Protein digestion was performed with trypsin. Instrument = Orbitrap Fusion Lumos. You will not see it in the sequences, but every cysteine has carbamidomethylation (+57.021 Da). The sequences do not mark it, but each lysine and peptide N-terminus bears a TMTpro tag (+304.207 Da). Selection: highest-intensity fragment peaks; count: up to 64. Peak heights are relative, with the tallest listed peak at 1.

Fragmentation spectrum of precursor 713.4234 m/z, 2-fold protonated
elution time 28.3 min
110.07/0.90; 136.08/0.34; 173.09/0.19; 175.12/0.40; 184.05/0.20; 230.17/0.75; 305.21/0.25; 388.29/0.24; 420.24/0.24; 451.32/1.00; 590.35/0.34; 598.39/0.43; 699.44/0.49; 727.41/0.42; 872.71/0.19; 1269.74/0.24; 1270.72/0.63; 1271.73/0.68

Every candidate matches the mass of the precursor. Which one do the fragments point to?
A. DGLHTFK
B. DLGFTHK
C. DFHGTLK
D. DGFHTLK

Candidate A.

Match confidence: 0.98
Identified fragments:
451.32,y1
598.39,y2
699.44,y3
420.24,b1
590.35,b3
727.41,b4
110.07,immonium H
305.21,tag ion